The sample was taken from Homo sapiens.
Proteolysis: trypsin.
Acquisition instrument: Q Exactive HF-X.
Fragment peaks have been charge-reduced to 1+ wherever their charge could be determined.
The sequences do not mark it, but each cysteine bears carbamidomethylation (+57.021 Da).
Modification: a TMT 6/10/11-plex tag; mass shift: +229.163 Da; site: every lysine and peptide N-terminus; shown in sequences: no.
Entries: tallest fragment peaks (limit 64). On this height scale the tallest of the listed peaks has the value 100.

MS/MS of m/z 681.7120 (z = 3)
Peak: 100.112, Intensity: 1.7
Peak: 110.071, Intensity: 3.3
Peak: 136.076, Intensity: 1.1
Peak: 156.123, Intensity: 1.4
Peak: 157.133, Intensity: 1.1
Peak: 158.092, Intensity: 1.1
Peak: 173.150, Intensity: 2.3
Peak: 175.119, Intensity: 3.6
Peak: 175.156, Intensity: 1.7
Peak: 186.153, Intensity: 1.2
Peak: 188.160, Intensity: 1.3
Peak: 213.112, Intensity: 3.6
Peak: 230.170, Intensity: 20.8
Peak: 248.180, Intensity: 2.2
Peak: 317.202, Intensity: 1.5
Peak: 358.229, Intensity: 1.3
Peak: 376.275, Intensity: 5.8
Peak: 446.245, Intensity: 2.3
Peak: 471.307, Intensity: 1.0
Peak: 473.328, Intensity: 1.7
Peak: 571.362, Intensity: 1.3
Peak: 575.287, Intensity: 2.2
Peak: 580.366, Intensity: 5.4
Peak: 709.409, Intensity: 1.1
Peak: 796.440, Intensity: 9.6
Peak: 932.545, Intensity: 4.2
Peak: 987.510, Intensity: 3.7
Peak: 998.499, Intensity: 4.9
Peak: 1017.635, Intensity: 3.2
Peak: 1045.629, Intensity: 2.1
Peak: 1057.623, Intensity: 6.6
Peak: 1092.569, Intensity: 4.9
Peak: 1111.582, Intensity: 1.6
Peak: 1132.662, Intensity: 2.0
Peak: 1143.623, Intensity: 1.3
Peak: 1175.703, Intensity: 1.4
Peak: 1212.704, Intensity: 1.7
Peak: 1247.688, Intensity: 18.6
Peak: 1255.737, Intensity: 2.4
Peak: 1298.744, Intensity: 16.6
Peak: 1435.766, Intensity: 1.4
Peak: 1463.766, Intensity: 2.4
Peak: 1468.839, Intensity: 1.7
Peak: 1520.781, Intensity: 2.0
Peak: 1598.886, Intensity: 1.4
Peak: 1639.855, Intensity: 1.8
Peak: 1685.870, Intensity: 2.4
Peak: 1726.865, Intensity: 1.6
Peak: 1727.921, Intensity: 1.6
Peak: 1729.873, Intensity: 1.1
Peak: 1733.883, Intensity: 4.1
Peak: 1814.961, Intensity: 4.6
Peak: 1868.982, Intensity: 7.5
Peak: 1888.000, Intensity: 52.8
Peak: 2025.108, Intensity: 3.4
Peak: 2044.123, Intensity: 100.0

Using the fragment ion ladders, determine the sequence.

A precursor at m/z 681.7120 with charge 3+ means a neutral mass of 2042.114 Da.

For the y series, read from the C-terminus and start from water plus a proton (19.018):
y1 376.275: +357.257 = K(+229.16)
y3 580.366: +204.091 = a mass that would fit F + G
y4 709.409: +129.043 = E
y5 796.440: +87.031 = S
y7 998.499: +202.059 = a mass that would fit A + M, or D + S
y8 1111.582: +113.083 = L/I
y9 1468.839: +357.257 = K(+229.16)
How far from the last y ion to MH+? 574.28 = a stretch of undetermined residues

b-ion ladder, read starting at the N-terminus, from a single proton (1.007):
b1 317.202: +316.195 = S with the terminal +229.16
b2 446.245: +129.043 = E
b3 575.287: +129.042 = E
b4 932.545: +357.258 = K(+229.16)
b5 1045.629: +113.084 = L/I
b6 1132.662: +87.033 = S
b7 1247.688: +115.026 = D
b9 1463.766: +216.078 = a mass that would fit D + T, or E + S
b10 1520.781: +57.015 = G
What is left from the last b ion to MH+ less water: 504.33 = a mass that would fit F + K(+229.16)

From b 1520.781, y 376.275 and the neutral mass: 147.07 = F

The match is SEEKISDSEGFK (calculated mass 2042.114 Da). Note that the steps do not separate L from I.

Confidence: 99%
What each peak is: 230.170 [cleaved tag], 1247.688 [b7], 796.440 [y5], 376.275 [y1], 580.366 [y3], 998.499 [y7], 932.545 [b4], 1017.635 [a5], 1463.766 [b9], 446.245 [b2], 575.287 [b3], 1045.629 [b5], 1132.662 [b6], 1520.781 [b10], 1468.839 [y9], 1111.582 [y8], 317.202 [b1], 1435.766 [a9], 709.409 [y4]